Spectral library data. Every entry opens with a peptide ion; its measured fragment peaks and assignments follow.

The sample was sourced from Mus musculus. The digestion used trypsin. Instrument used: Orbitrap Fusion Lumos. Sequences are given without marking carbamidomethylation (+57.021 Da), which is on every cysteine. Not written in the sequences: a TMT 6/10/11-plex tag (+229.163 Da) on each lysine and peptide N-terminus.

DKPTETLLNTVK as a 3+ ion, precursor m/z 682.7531
120.081(19),
133.043(6),
136.076(11),
141.103(5),
173.150(4),
175.119(10),
175.157(5),
188.160(9),
228.135(5),
230.171(100) tag ion,
248.181(47),
273.213(5),
343.255(5),
345.198(10) b1,
349.244(5),
351.733(6) b2++,
376.277(62) y1,
377.239(7),
400.277(6),
433.299(5),
450.782(5) b4++,
471.314(4),
475.346(18) y2,
480.775(11),
485.331(5),
492.265(5),
501.307(8),
515.304(20) b5++,
543.813(5),
551.831(19),
556.823(12) b6-H2O++,
565.828(35) b6++,
576.393(12) y3,
599.372(4),
608.373(13),
613.364(5) b7-H2O++,
619.367(6),
622.370(19) b7++,
629.389(4),
644.349(10),
650.339(5),
650.406(5),
650.909(11),
673.409(6) y4-NH3,
678.912(10) b8++,
690.437(22) y4,
702.457(5) b2,
736.388(4),
745.398(13),
764.379(22),
777.451(6) b10-H2O++,
790.430(8),
803.522(8) y5,
844.466(6),
849.468(4),
852.035(4),
875.481(6),
877.465(6),
878.464(9),
945.064(9),
1130.648(7) b6,
1206.682(5),
1207.673(7),
1209.679(4)
Assignment confidence: 0.99

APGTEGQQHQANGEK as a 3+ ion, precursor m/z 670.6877
155.082(5) internal PG,
155.093(13),
173.150(5),
176.160(5),
186.088(13) internal GQ,
188.160(6),
220.120(6),
221.104(13),
230.171(100) tag ion,
248.115(5),
249.099(15),
266.125(16) internal QH,
272.172(7),
273.213(33) a1,
297.120(8),
301.208(62) b1,
334.185(13),
376.277(39) y1,
377.157(5),
385.172(5) internal PGTE,
455.282(12) b3,
459.220(8),
489.255(6),
505.320(8) y2,
507.274(5),
538.320(8) b4-H2O,
546.796(5),
554.794(6),
556.330(23) b4,
562.341(38) y3,
568.290(12) b9++,
570.253(8) internal PGTEGQ,
576.802(13),
587.279(8),
607.323(15),
632.319(10) b10++,
638.351(5),
638.853(40),
657.378(7) a5,
659.357(10) y4-NH3,
665.345(5),
676.384(35) y4,
685.373(35) b5,
698.311(10),
730.397(6) y5-NH3,
742.395(19) b6,
747.421(65) y5,
759.420(8),
835.370(5),
842.457(16) a7,
846.915(5) y14-NH3++,
855.423(5) y14++,
857.468(6) y6-H2O,
858.454(20) y6-NH3,
870.453(40) b7,
875.479(26) y6,
887.479(10),
970.516(12) a8,
981.489(4) b8-NH3,
998.511(34) b8,
1012.537(9) y7,
1084.548(8),
1118.569(5),
1119.571(9)
Assignment confidence: 0.99

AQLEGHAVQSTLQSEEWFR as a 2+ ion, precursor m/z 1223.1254
120.081(9) imm(F),
138.055(76),
144.066(8),
158.093(9) y1-NH3,
159.092(15) imm(W),
167.093(8) internal GH-CO,
168.066(23),
175.119(39) y1,
176.160(7),
186.076(13),
186.153(7),
188.160(10),
190.098(7),
195.088(9) internal GH,
204.087(27),
209.104(10) internal HA,
230.171(89) tag ion,
242.150(7) internal QL,
248.181(16),
266.125(13) internal GHA,
273.213(36) a1,
274.092(9),
286.104(8),
301.208(67) b1,
305.161(12) y2-NH3,
318.235(10),
322.188(7) y2,
346.125(7) internal SEE,
365.194(6) internal GHAV,
376.276(7),
395.168(7) internal EGHA,
401.272(28) a2,
419.243(10),
429.266(100) b2,
433.240(16),
446.273(9),
468.759(19),
475.345(11),
508.267(21) y3,
514.356(23) a3,
518.293(10),
542.351(35) b3,
582.323(8) b9++,
637.310(17) y4,
643.399(13) a4,
671.393(50) b4,
727.419(8),
728.415(44) b5,
837.478(34) a6,
840.503(9),
853.384(7) y6,
865.473(41) b6,
908.516(7) a7,
936.511(24) b7,
1035.578(11) b8,
1094.525(7) y8,
1282.609(9) y10,
1283.609(9) y10 iso1,
1411.668(9),
1510.738(10),
1580.772(7) y13,
1581.774(13) y13 iso1,
1774.852(7) y15,
1775.851(10) y15 iso1
Assignment confidence: 0.99